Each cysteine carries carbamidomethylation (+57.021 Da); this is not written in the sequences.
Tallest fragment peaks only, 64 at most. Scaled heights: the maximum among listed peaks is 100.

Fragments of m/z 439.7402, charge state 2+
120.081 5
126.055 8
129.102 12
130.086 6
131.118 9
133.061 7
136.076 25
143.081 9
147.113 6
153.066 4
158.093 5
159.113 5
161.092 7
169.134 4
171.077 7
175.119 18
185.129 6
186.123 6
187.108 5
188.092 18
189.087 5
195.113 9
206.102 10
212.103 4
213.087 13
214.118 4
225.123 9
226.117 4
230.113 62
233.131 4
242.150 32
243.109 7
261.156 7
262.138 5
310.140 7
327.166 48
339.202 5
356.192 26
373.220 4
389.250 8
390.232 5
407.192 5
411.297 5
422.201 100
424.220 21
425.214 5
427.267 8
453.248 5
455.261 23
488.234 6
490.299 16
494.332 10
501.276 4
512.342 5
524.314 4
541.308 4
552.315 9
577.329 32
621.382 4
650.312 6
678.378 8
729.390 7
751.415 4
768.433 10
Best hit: LQNVPPPN (0.99)
Precursor neutral mass: 877.466 Da
Peak labels:
- 133.061: y1
- 212.103: y2-18
- 213.087: y2-17
- 225.123: b2-17
- 230.113: y2
- 242.150: b2
- 310.140: y3-17
- 327.166: y3
- 356.192: b3
- 407.192: y4-17
- 424.220: y4
- 427.267: a4
- 455.261: b4
- 552.315: b5
- 729.390: b7-17

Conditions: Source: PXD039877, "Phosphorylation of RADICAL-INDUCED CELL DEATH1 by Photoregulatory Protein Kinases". Origin (species): Arabidopsis thaliana. Conditions of this sample: material: recombinant GST-RCD1 protein; treatment: in vitro kinase assay with GST-PPK1; extract: TiO2 phosphopeptide enrichment. Protein digestion was performed with trypsin. Spectra were acquired by HCD fragmentation; the instrument was Q Exactive HF.